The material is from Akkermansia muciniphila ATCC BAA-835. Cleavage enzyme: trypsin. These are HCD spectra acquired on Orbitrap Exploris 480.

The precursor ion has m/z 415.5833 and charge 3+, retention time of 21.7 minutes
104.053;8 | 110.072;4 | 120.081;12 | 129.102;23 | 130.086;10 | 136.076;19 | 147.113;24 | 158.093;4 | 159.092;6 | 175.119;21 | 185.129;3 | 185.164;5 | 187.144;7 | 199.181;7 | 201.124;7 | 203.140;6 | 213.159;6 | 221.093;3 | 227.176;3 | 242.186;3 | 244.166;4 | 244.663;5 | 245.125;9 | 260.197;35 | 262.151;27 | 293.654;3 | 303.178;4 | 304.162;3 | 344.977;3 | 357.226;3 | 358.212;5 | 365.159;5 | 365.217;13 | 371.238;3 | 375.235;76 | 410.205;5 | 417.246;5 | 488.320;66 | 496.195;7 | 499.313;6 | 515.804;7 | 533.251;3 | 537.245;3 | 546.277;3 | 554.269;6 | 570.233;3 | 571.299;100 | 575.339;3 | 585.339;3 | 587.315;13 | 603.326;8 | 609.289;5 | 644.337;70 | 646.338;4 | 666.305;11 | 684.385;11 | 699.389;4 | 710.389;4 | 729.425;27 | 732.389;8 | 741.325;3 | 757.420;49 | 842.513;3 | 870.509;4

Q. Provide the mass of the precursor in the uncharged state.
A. The calculation (m/z − 1.00728) × 3 returns 1243.728 Da.

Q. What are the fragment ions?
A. 175.119: y1, 262.151: y2, 375.235: y3, 488.320: y4, 244.663: y4²⁺, 515.804: y9²⁺, 371.238: b3, 587.315: b5, 644.337: b6, 757.420: b7, 870.509: b8, 158.093: y1-NH3, 245.125: y2-NH3, 357.226: y3-H2O, 358.212: y3-NH3, 187.144: a2, 729.425: a7, 842.513: a8, 199.181: II-CO internal, 201.124: IS internal, 227.176: II internal

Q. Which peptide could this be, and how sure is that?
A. {"TLRTDGIIISR": "99%"}

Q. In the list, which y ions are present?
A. y1, y2, y3, y4 and y9.

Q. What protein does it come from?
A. YidE/YbjL duplication (Amuc_0856, B2UQF4), residues 296 to 306.

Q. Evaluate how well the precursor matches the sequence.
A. Using the theoretical m/z of 415.5822, one obtains an error of +2.6 ppm.

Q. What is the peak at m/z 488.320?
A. The signal at m/z 488.320 is annotated y4: the last 4 residues (IISR), charge 1+.